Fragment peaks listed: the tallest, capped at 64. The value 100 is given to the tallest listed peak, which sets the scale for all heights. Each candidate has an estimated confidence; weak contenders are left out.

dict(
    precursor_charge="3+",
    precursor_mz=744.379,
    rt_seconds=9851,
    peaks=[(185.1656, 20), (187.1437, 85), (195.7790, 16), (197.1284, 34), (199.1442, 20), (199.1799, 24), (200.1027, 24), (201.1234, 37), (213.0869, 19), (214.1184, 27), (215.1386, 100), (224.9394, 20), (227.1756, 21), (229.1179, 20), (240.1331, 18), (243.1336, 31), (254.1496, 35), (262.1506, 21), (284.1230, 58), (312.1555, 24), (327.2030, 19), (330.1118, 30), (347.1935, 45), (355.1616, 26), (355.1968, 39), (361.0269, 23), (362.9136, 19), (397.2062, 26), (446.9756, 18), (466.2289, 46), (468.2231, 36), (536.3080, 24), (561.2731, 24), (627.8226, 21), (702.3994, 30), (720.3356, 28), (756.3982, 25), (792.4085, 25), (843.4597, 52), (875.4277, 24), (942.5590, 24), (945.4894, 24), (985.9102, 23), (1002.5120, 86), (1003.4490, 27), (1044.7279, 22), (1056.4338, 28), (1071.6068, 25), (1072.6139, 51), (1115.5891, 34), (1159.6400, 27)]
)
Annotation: y3 = 347.1935, y6 = 702.3994, y8 = 945.4894, y9 = 1002.5120, y10 = 1115.5891, y14^2+ = 756.3982, b2 = 243.1336, b6 = 720.3356, b9 = 1003.4490, b4-H2O = 468.2231, a2 = 215.1386, internal-PGE = 284.1230, internal-APGE = 355.1616, internal-PGEI = 397.2062
Suggested sequence: ELWGYAPGEILGNEELIAEK (0.90)
Mods: none | Calculated monoisotopic mass: 2230.1158 Da | Protein: Methionine synthase (metH, Q8KBD1) | Position in protein: 1111-1130 | Precursor neutral mass: 2230.115 Da | Order not shown by the fragments: E1-L2, W3-A6, P7-E9, N13-E14, E15-I17, A18-K20

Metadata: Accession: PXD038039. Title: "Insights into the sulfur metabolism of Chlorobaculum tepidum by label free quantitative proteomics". The biological material was derived from Chlorobaculum tepidum TLS. Conditions of this sample: material: whole cell lysate; time: 20 hours post incubation. Proteins were proteolysed with trypsin. The fragments were produced by HCD.